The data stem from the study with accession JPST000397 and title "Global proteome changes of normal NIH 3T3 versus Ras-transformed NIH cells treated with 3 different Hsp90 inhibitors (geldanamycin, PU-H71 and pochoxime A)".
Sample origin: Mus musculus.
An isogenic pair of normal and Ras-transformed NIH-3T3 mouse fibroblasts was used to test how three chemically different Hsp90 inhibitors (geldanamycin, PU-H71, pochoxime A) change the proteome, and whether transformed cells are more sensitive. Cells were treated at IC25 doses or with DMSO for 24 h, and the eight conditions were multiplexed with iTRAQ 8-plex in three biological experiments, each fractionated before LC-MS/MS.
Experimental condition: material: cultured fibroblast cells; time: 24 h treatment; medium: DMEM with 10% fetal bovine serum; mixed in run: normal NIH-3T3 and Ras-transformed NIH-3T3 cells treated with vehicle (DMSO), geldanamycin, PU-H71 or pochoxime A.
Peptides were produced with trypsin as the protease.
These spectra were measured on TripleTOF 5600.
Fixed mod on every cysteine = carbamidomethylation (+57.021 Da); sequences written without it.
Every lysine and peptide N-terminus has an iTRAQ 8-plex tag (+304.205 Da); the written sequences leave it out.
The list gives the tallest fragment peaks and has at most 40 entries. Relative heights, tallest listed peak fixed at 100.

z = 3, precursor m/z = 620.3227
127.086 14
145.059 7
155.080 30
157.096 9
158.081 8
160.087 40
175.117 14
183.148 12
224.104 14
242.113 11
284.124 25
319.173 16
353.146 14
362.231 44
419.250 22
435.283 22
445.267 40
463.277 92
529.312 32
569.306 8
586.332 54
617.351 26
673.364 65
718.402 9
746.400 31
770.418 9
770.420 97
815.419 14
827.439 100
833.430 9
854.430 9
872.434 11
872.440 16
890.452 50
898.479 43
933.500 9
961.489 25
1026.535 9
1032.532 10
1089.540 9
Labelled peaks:
175.12 y1 +R
319.17 y3 +GS
160.09 y3^2
529.31 y5 +PI
586.33 y6 +G
673.36 y7 +S
770.42 y8 +P
827.44 y9 +G
898.48 y10 +A
1026.54 y12 +GA
362.23 b1 +G
463.28 b2 +T
617.35 b4 +PG
746.40 b5 +E
833.43 b6 +S
890.45 b7 +G
961.49 b8 +A
1032.53 b9 +A
1089.54 b10 +G
569.31 y6-NH3
445.27 b2-H2O
815.42 b6-H2O
872.44 b7-H2O
435.28 a2
718.40 a5
933.50 a8
127.09 internal-PG-CO
155.08 internal-PG
224.10 internal-GPS-H2O
242.11 internal-GPS
284.12 internal-PGE
Best hit: GTPGESGAAGPSGPIGSR (0.99)
Precursor mass error: -1.3 ppm; Explained intensity: 82%; Cleavages seen: 14 of 17; From protein: Collagen alpha-2(I) chain (Col1a2, Q01149); Protein positions: 598-615; Taxon: Mus musculus; Order not shown by the fragments: P3-G4, P14-I15, G16-S17